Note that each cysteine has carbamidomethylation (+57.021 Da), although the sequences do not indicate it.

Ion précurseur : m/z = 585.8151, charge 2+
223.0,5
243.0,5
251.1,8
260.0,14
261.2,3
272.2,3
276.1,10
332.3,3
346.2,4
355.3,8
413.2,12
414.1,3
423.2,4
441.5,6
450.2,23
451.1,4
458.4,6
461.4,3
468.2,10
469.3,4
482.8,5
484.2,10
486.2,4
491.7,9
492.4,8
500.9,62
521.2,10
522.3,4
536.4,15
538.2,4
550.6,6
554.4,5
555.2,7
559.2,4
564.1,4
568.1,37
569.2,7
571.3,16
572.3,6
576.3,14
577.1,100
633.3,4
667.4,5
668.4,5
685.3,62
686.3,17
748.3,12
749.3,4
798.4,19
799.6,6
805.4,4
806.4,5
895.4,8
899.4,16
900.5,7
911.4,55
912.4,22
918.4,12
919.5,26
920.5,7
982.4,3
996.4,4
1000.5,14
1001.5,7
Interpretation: AVTTLNSAHTR (confidence 99%)
Mods: none
Molecular formula: C48H83N17O17
Calculated monoisotopic mass: 1169.6153 Da
Backbone bonds with an ion: 9 of 10
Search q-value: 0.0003
From protein: Probable nicotinate-nucleotide pyrophosphorylase [carboxylating] (HNR31_000390, A0A7W0BX49)
Order not shown by the fragments: A1-V2
What each peak is: b3 at 272.2, y2 at 276.1, b4-H2O at 355.3, y3 at 413.2, y3 isotope at 414.1, y8(2+) at 450.2, b5-H2O at 468.2, b5-H2O isotope at 469.3, y4 at 484.2, b5 at 486.2, y9-H2O(2+) at 491.7, y9(2+) at 500.9, y5 at 571.3, precursor-H2O(2+) at 577.1, y6-H2O at 667.4, y6 at 685.3, y6 isotope at 686.3, y7 at 798.4, y7 isotope at 799.6, b9 at 895.4, y8 at 899.4, y8 isotope at 900.5, y9-H2O at 982.4, b10 at 996.4, y9 at 1000.5, y9 isotope at 1001.5

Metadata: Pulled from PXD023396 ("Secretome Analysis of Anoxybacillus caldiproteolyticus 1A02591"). Species sampled: Thermaerobacillus caldiproteolyticus. Culture supernatant after 12 h at 55°C in casein medium; proteins precipitated with TCA/acetone, denatured in guanidine-HCl, reduced, alkylated, trypsin digested, ZipTip C18 desalted; LC-MS/MS on LTQ Orbitrap Elite. Recorded for this sample: strain: 1A02591; material: culture supernatant (secretome); medium: casein medium (0.3% casein, 0.2% yeast extract, artificial seawater, pH 7.5); time: 12 h growth at 55°C; extract: TCA/acetone precipitated proteins, trypsin digest; genome: JAEILW000000000. The proteins underwent trypsin digestion. For these measurements the instrument was LTQ Orbitrap Elite and fragmentation was done by CID. MS2 resolution: low (0.5 m/z tolerance).